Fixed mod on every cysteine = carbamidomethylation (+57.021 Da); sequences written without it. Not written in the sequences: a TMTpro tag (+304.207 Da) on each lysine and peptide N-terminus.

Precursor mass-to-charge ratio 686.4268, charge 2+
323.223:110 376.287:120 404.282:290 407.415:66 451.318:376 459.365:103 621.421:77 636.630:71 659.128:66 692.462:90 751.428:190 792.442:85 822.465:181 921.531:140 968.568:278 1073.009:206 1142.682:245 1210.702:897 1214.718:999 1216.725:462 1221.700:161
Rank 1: VFEAAVK
Confidence: high, 99%
PTMs: only the fixed ones
Precursor error: -2.1 ppm
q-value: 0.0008
Species: Homo sapiens
Order not shown by the fragments: F2-E3
Explained peaks: 376.287 is a(1)+, 404.282 is b(1)+, 451.318 is y(1)+, 621.421 is y(3)+, 692.462 is y(4)+, 751.428 is b(4)+, 822.465 is b(5)+, 921.531 is b(6)+, 968.568 is y(6)+

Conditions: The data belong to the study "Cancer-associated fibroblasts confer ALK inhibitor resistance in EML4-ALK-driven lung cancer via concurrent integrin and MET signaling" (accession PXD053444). In terms of species, the sample is from Homo sapiens. Sample conditions: run type: fraction series; extract: whole proteome (no phospho-enrichment); tmt channels: vehicle (DMSO) or ALK inhibitor (AL1), monoculture or coculture with fibroblasts, 4 replicates each; fraction: 19. Peptides were generated by digestion with trypsin. Analysis was carried out on Q Exactive.